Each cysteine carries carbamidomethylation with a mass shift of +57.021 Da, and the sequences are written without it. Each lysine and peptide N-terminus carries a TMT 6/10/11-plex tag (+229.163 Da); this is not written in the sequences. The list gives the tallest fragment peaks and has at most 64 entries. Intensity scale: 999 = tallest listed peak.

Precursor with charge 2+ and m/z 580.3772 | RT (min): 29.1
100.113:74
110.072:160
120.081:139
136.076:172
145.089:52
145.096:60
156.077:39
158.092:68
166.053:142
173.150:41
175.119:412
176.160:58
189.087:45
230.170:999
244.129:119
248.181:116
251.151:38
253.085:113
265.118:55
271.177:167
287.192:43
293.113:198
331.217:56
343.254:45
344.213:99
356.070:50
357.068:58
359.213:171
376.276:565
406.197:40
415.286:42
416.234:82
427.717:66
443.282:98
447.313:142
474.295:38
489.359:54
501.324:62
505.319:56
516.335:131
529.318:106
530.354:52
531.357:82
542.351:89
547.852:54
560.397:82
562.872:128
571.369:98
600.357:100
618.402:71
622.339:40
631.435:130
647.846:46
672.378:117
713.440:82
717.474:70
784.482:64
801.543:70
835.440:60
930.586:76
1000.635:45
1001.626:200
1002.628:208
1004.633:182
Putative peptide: EGIAIAK - 99%
Chemical formula: C47[13C]8H96N10[15N]2O14; Calculated monoisotopic mass: 1158.7378 Da; Share of listed intensity explained: 38%; Bonds covered: 6 of 6; Observed mass: 1158.740 Da
Explained peaks: y1 = 376.276 | y2 = 447.313 | y3 = 560.397 | y4 = 631.435 | y6 = 801.543 | b1 = 359.213 | b2 = 416.234 | b3 = 529.318 | b4 = 600.357 | b5 = 713.440 | b6 = 784.482 | a1 = 331.217 | a3 = 501.324 | parent-H2O++ = 571.369 | cleaved tag = 230.170

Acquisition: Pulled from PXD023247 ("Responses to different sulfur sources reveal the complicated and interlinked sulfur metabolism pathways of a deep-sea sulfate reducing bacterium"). The material is from Oceanidesulfovibrio marinus. Sample conditions: run type: fraction series; strain: CS1; material: cells. Proteins were subjected to digestion with trypsin. Mass spectrometer Q Exactive Plus, fragmentation HCD.